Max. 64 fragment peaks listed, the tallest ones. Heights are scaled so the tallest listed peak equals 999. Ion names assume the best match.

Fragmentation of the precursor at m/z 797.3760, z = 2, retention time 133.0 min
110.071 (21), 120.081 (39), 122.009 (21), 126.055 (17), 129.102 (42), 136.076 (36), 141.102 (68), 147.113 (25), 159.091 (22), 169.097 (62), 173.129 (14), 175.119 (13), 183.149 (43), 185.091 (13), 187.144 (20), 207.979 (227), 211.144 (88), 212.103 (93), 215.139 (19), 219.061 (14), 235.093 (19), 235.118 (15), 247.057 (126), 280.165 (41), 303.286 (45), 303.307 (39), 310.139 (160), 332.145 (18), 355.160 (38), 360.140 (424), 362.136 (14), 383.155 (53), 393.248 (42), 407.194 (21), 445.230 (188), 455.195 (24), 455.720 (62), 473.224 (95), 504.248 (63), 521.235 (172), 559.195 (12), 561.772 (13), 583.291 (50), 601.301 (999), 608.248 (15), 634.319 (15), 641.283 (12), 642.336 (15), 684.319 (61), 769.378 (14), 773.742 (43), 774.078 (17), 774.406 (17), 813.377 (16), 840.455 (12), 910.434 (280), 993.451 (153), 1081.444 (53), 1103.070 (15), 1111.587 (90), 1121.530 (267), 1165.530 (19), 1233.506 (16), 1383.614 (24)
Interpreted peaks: 147.113 y1; 407.194 y3; 504.248 y4; 601.301 y5; 813.377 y7; 910.434 y8; 455.720 y8^2+; 1121.530 y10; 1383.614 y12; 211.144 b2; 360.140 b3; 473.224 b4; 684.319 b6; 993.451 b9; 129.102 y1-H2O; 583.291 y5-H2O; 183.149 a2; 332.145 a3; 445.230 a4; 212.103 internal PN; 219.061 internal PC(mmts)-CO; 247.057 internal PC(mmts); 310.139 internal PPD; 455.195 internal PPME; 521.235 internal PNPPD
Top candidate: LPC(mmts)IPNPPDPPMEK (confident, 99%)
Calculated monoisotopic mass: 1592.7401 Da
Share of listed intensity explained: 73%
Protein match: E3 ubiquitin-protein ligase RBBP6 (Rbbp6, P97868)
Precursor neutral mass: 1592.737 Da
Order taken from the database: L1-P2, P5-N6, P8-D9, M12-E13

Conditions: Source organism: Mus musculus. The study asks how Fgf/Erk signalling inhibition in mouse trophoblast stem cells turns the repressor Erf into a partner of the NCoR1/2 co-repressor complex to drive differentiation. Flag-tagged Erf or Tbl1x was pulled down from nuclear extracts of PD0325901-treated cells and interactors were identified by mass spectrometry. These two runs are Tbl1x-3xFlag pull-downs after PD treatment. Sample details: strain: TSGFP trophoblast stem cell line; material: trophoblast stem cells; genotype: Tbl1x-3xFlag overexpression; treatment: PD0325901; dose: 3 µM; extract: anti-FLAG co-immunoprecipitation of nuclear extract, on-bead digest; method: Q Exactive HF. Proteins were cut into peptides with trypsin. Frag. method: HCD.